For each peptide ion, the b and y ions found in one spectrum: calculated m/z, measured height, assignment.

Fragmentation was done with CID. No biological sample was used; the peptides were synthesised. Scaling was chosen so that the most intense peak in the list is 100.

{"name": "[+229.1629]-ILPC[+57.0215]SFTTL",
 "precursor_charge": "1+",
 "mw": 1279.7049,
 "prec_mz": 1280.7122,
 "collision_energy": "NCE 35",
 "mz": [1149.618,1048.570,947.522,938.465,825.381,800.454,728.328,713.422,553.391,456.338],
 "RelativeIntensity": [100,99,79,66,98,41,2,23,3,87],
 "label": ["b8","b7","b6","y8","y7","b5","y6","b4","b3","b2"]}

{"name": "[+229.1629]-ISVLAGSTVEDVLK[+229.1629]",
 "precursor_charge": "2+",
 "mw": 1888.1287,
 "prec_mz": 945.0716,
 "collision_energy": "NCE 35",
 "mz": [1546.889,1513.867,1459.857,1400.783,1360.788,1301.715,1247.704,1186.688,1176.667,1119.646,1057.646,1032.614,958.577,857.529,832.498,773.948,770.497,730.432,713.476,703.455,642.439,588.428,560.327,529.355,516.811,489.360,430.286,376.276,343.254],
 "RelativeIntensity": [45,27,9,14,34,47,57,18,68,24,14,26,41,28,30,20,31,8,66,24,65,64,5,49,3,28,38,100,18],
 "label": ["y13","b13","y12","b12","y11","b11","y10","b10","y9","y8","b9","y7","b8","b7","y5","y13 2+","b6","y12 2+","b5","y4","b4","y3","y8 2+","b3","y7 2+","y2","b2","y1","b1"]}

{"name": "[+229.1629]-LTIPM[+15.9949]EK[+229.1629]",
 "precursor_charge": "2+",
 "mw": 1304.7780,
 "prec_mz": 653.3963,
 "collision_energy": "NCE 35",
 "mz": [963.538,930.517,862.491,801.474,749.406,557.386,505.318,444.302,376.276,375.207,343.254],
 "RelativeIntensity": [25,10,12,3,100,100,5,41,20,3,26],
 "label": ["y6","b6","y5","b5","y4","b3","y2","b2","y1","y4 2+","b1"]}

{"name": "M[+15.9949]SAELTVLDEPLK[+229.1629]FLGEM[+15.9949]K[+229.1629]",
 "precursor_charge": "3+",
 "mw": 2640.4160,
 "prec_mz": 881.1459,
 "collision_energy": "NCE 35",
 "mz": [1315.645,1247.698,1204.182,1168.663,1133.581,1105.508,1104.142,1060.063,1047.600,997.076,995.542,976.466,969.528,967.031,947.542,910.489,891.000,861.439,836.955,833.486,822.459,768.965,748.355,720.438,709.375,663.896,652.354,649.286,548.238,523.311,485.267,435.154,376.276,306.112],
 "RelativeIntensity": [2,3,7,41,16,30,52,11,100,39,10,10,20,33,82,20,33,21,8,52,15,61,15,3,54,7,13,7,10,10,2,7,11,3],
 "label": ["b12","y18 2+","y17 2+","y16 2+","b18 2+","b10","y15 2+","b17 2+","y14 2+","y13 2+","b16 2+","b9","y6","b15 2+","y12 2+","b14 2+","y11 2+","b8","b13 2+","y10 2+","y5","y9 2+","b7","y8 2+","y4","y7 2+","y3","b6","b5","y2","y6 2+","b4","y1","b3"]}

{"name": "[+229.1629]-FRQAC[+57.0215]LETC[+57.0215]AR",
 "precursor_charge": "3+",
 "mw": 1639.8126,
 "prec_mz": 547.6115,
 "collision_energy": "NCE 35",
 "mz": [1108.487,1005.550,980.429,909.392,892.466,749.361,733.858,698.339,661.398,636.277,618.324,567.800,554.747,533.340,507.234,503.279,490.718,455.199,446.737,406.187,377.239,375.184,366.721,331.203,267.173,246.156,175.119],
 "RelativeIntensity": [6,1,10,16,3,44,76,44,1,59,55,100,11,83,77,35,11,3,24,13,8,2,14,12,19,13,14],
 "label": ["y9","b6","y8","y7","b5","y6","b10 2+","b9 2+","b3","y5","b8 2+","b7 2+","y9 2+","b2","y4","b6 2+","y8 2+","y7 2+","b5 2+","y3","b1","y6 2+","b4 2+","b3 2+","b2 2+","y2","y1"]}

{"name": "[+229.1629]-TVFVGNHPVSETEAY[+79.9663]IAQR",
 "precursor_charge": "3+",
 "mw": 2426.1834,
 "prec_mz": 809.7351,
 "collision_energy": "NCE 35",
 "mz": [1443.652,1396.742,1346.599,1267.700,1247.530,1180.668,1160.498,1127.043,1081.599,1063.014,1048.994,1031.456,1027.495,999.459,984.546,970.953,930.408,925.925,876.391,849.438,847.488,813.920,801.365,749.399,733.445,730.328,722.329,698.875,676.423,673.803,634.353,624.269,590.837,580.753,577.355,541.303,516.232,492.777,487.299,465.708,430.286,401.186,374.215,331.218,303.178],
 "RelativeIntensity": [46,5,19,3,64,6,13,24,4,13,7,65,13,12,99,34,12,7,11,35,100,5,48,23,57,28,48,27,34,19,25,9,42,7,38,13,6,49,14,2,13,2,12,5,7],
 "label": ["y12","b11","y11","b10","y10","b9","y9","b18 2+","b8","b17 2+","y18 2+","y8","b16 2+","y17 2+","b7","b15 2+","y7","y16 2+","y15 2+","b14 2+","b6","b13 2+","y6","b12 2+","b5","y5","y12 2+","b11 2+","b4","y11 2+","b10 2+","y10 2+","b9 2+","y9 2+","b3","b8 2+","y8 2+","b7 2+","y4","y7 2+","b2","y6 2+","y3","b1","y2"]}

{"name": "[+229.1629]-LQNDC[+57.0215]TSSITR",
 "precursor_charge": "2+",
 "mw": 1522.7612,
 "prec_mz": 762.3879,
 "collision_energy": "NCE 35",
 "mz": [1349.657,1248.609,1181.521,1135.525,1053.463,1048.493,961.461,939.420,860.413,824.393,700.383,664.362,591.264,585.356,563.315,476.283,471.313,470.214,412.700,389.251,343.254,276.167],
 "RelativeIntensity": [12,8,19,11,16,6,7,10,8,90,100,6,1,10,6,4,16,1,1,2,15,2],
 "label": ["b10","b9","y10","b8","y9","b7","b6","y8","b5","y7","b4","y6","y10 2+","b3","y5","y4","b2","y8 2+","y7 2+","y3","b1","y2"]}

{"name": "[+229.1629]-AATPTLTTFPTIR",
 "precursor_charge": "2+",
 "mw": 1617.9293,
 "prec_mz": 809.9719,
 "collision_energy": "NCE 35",
 "mz": [1444.825,1331.741,1318.737,1247.699,1230.693,1146.652,1133.640,1049.599,986.572,948.551,885.524,835.467,734.420,671.393,633.372,486.303,474.779,473.292,372.244,301.207],
 "RelativeIntensity": [6,3,27,24,1,100,15,5,10,6,7,13,7,9,8,11,5,50,34,24],
 "label": ["b12","b11","y12","y11","b10","y10","b9","y9","b8","y8","b7","y7","y6","b5","y5","y4","y8 2+","b3","b2","b1"]}